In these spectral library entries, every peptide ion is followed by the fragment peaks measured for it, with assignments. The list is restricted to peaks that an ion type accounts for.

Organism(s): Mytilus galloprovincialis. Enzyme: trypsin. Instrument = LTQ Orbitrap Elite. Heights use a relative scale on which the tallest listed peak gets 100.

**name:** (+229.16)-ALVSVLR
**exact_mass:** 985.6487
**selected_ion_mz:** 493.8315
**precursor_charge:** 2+
质荷比	相对强度 (%)	归属
112.087	5	immonium R-17
158.093	17	y1-17
175.119	70	y1
230.171	57	cleaved tag
271.177	17	y2-17
273.213	12	a1
282.182	3	internal LVS-18
288.203	6	y2
300.193	6	internal LVS
301.208	20	b1
386.298	4	a2
399.261	4	internal LVSV
414.292	26	b2
474.304	9	y4
513.360	33	b3
572.396	6	a4
573.371	5	y5
582.384	24	b4-18
600.394	100	b4
671.466	10	a5
681.452	16	b5-18
686.458	22	y6
699.459	29	b5
986.660	17	parent
$$$$
Chance of being right: 99%

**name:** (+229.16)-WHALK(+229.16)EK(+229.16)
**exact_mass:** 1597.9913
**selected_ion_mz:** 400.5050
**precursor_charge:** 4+
质荷比	相对强度 (%)	归属
110.071	73	immonium H
230.170	100	cleaved tag
376.275	34	y1
388.256	12	a1
416.249	20	b1
487.310	6	y2-18
505.316	26	y2
525.314	12	a2
553.308	44	b2
624.346	16	b3
$$$$
Chance of being right: 98%

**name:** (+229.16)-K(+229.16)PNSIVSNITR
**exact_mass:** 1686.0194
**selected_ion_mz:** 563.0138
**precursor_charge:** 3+
质荷比	相对强度 (%)	归属
175.119	29	y1
230.170	63	cleaved tag
276.166	5	y2
689.396	19	y6
802.476	7	y7
1003.551	7	y9
1100.605	100	y10
$$$$
Chance of being right: 99%